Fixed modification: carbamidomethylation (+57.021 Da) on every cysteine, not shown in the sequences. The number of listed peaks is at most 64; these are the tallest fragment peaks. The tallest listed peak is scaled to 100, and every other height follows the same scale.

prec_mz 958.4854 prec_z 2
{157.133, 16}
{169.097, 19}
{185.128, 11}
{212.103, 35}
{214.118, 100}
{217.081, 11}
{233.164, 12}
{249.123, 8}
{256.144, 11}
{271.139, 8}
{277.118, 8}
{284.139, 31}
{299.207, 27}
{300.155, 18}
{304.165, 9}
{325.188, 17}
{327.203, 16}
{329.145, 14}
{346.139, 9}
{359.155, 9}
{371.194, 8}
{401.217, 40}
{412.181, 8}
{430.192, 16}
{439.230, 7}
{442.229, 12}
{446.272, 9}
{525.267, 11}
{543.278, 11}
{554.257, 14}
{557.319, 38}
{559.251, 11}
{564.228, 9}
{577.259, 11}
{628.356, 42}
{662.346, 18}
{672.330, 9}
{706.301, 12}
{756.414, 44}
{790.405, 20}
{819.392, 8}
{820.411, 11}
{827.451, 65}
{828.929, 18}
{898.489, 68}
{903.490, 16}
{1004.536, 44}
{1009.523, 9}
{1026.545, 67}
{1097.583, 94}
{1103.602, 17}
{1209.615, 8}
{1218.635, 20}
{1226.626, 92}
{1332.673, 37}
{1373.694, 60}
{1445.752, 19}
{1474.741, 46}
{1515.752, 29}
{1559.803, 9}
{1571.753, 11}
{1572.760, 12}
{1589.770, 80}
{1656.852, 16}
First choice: AAAIDTFEAQAAQARPWV (confidence 99%)
PTMs: none
Theoretical neutral mass: 1914.9588 Da
Intensity explained: 72%
Bond coverage: 14 of 17
Protein's organism: Ruegeria pomeroyi
Measured neutral mass: 1914.956 Da
Fragment matches: 304.165: y2 | 401.217: y3 | 557.319: y4 | 628.356: y5 | 756.414: y6 | 827.451: y7 | 898.489: y8 | 1026.545: y9 | 1097.583: y10 | 1226.626: y11 | 1373.694: y12 | 1474.741: y13 | 1589.770: y14 | 214.118: b3 | 327.203: b4 | 442.229: b5 | 543.278: b6 | 819.392: b8 | 1515.752: b15 | 1009.523: y9-17 | 1571.753: y14-18 | 525.267: b6-18 | 672.330: b7-18 | 299.207: a4 | 157.133: internal AI-28 | 185.128: internal AI | 217.081: internal DT | 249.123: internal TF | 256.144: internal PW-28 | 271.139: internal AQA | 277.118: internal FE | 284.139: internal PW | 300.155: internal AID | 329.145: internal EAQ | 371.194: internal AAID | 1572.760: y14-18 iso1
Further peaks fit a co-eluting peptide: FLPNLNDVTLQSETLGR, charge 2, m/z 959.01; its peaks: 446.272: y4 | 662.346: y6 | 790.405: y7 | 903.490: y8 | 1004.536: y9 | 1103.602: y10 | 1218.635: y11 | 1332.673: y12 | 1445.752: y13 | 1559.803: y14 | 1656.852: y15

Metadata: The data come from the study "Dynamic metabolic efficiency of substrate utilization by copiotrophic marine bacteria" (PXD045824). Organisms in this study: Alteromonas macleodii and Ruegeria pomeroyi DSS-3. Recorded for this sample: strain: DSS-3; material: cells; medium: acetate. Digestion: trypsin. The instrument used was Orbitrap Fusion.